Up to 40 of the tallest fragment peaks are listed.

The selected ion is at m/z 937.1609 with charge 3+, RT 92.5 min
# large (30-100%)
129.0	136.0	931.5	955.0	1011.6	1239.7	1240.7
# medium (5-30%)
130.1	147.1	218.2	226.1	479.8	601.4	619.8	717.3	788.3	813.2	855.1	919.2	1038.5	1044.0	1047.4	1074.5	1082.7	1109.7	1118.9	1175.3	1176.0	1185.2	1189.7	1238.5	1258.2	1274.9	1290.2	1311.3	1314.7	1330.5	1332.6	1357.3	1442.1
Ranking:
* QSSSDRVTVIGAGVTLHEALAAADELAK 99%
Modifications: none
Formula: C119H201N35O43
Calculated mass: 2808.4618 Da
Intensity explained: 48%
Protein: transketolase (tktl2.L, Q9I8J7)
Residues: 500-527
Annotated peaks: 147.1 -> y1, 218.2 -> y2, 717.3 -> y7, 788.3 -> y8, 1238.5 -> y12, 619.8 -> y12²⁺, 601.4 -> b12²⁺, 855.1 -> b17²⁺, 919.2 -> b18²⁺, 955.0 -> b19²⁺, 1011.6 -> b20²⁺, 1047.4 -> b21²⁺, 1082.7 -> b22²⁺, 1176.0 -> b24²⁺, 1239.7 -> b25²⁺, 129.0 -> y1-H2O, 1038.5 -> b21-NH3²⁺ or b21-H2O²⁺

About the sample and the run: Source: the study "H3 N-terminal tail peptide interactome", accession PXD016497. The sample comes from Xenopus laevis. Sample conditions: material: egg extract; extract: biotinylated H3.3 N-terminal tail peptide pull-down, streptavidin beads. Protein digestion was performed with trypsin. Instrument: Orbitrap Fusion (fragmentation by HCD). MS2 resolution: low (0.5 m/z tolerance).